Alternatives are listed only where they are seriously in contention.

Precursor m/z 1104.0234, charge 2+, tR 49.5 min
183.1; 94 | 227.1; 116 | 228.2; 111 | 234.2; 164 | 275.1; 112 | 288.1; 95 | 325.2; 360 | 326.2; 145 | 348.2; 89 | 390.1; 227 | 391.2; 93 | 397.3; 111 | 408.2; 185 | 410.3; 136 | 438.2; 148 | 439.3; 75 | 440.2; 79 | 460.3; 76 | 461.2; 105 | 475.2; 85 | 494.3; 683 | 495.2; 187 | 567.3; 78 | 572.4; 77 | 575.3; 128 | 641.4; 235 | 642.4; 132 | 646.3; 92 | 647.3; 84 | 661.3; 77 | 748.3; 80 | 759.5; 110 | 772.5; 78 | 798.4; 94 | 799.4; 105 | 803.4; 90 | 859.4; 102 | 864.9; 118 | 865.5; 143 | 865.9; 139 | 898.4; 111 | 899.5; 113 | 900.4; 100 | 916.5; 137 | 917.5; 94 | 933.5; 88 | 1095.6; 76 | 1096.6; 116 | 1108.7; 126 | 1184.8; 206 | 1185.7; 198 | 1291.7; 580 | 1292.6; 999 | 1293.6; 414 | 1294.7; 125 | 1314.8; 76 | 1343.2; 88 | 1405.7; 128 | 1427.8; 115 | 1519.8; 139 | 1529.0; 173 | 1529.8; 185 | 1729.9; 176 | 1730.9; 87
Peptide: EYDAPLNLPFDQYFPYSK 99%
PTMs: none | Molecular formula: C106H143N21O31 | Error: +2.9 ppm | Neutral mass: 2206.032 Da | Stretches of unproven order: E1-D3, P5-N7, P9-Y13, S17-K18
Annotated peaks:
* 234.2 = y2
* 275.1 = b2-H2O
* 390.1 = b3-H2O
* 397.3 = y3
* 408.2 = b3
* 461.2 = b4-H2O
* 494.3 = y4
* 495.2 = y4 M+1
* 641.4 = y5
* 646.3 = y10^2+
* 661.3 = a6
* 803.4 = b7
* 864.9 = y14^2+
* 898.4 = b8-H2O
* 899.5 = b8-NH3
* 916.5 = b8
* 917.5 = b8 M+1
* 1291.7 = y10

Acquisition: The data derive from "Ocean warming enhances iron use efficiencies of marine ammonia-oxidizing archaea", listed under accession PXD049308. The specimen is from Nitrosopumilus maritimus SCM1. Sample conditions: strain: SCM1; material: whole cells; medium: trace metal clean medium with 1 mM ammonia. Protease used: trypsin. Analysis was carried out on Orbitrap Fusion. Fragment masses are of low resolution, good to about 0.5 m/z.